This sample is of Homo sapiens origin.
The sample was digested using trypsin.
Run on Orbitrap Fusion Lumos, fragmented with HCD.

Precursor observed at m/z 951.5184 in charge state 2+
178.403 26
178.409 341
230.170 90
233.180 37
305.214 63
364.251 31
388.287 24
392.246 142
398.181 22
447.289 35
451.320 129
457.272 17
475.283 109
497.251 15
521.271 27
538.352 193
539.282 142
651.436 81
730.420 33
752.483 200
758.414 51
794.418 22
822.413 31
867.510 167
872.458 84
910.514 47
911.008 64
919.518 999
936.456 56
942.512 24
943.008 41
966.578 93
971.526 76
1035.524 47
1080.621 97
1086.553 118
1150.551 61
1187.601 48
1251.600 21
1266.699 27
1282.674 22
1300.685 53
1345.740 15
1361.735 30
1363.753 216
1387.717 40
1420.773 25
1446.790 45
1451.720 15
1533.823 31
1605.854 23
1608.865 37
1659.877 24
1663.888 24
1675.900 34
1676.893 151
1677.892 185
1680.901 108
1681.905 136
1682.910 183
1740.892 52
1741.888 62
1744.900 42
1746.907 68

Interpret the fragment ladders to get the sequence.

The precursor has m/z 951.5184 and charge 2+, which gives a neutral mass of 1901.022 Da.

In the y series, reading runs from the C-terminus and begins at water plus a proton (19.018):
y1 451.320: +432.302 = K(+304.21)
y2 538.352: +87.032 = S
y3 651.436: +113.084 = L/I
y4 752.483: +101.047 = T
y5 867.510: +115.027 = D
y6 966.578: +99.068 = V
y7 1080.621: +114.043 = N
y8 1266.699: +186.078 = W
y9 1363.753: +97.054 = P
The whole peptide (MH+) lies 538.28 above the last y ion, matching a gap consistent with M(+15.99) + S, after taking off the terminal +304.21

b fragments, read from the N-terminus, starting with one proton (1.007):
b1 392.246: +391.239 = S with the terminal +304.21
b2 539.282: +147.036 = M(+15.99)
b4 822.413: +283.131 = a gap consistent with P + W
b5 936.456: +114.043 = N
b6 1035.524: +99.068 = V
b7 1150.551: +115.027 = D
b8 1251.600: +101.049 = T
b10 1451.720: +200.120 = a gap consistent with L/I + S, or T + V
Interval from the last b ion to the full peptide (MH+ less H2O): 432.30 = K(+304.21)

Result: [TMTpro]-SM[Oxidation]PWNVDTLSK[TMTpro], 1901.021 Da (calculated). Telling L from I takes more than these masses.

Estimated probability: 99%
Peaks accounted for:
305.21 → intact tag
364.25 → a1+
392.25 → b1+
398.18 → int(PWN)
451.32 → y1+
475.28 → y6-NH3++
497.25 → int(PWNV)
521.27 → b2-H2O+
538.35 → y2+
539.28 → b2+
651.44 → y3+
752.48 → y4+
758.41 → b4-CH4SO+
794.42 → a4+
822.41 → b4+
867.51 → y5+
872.46 → b5-CH4SO+
919.52 → precursor-CH4SO++
936.46 → b5+
942.51 → precursor-H2O++
943.01 → precursor-NH3++
966.58 → y6+
971.53 → b6-CH4SO+
1035.52 → b6+
1080.62 → y7+
1086.55 → b7-CH4SO+
1150.55 → b7+
1187.60 → b8-CH4SO+
1251.60 → b8+
1266.70 → y8+
1300.69 → b9-CH4SO+
1345.74 → y9-H2O+
1363.75 → y9+
1387.72 → b10-CH4SO+
1446.79 → y10-CH4SO+
1451.72 → b10+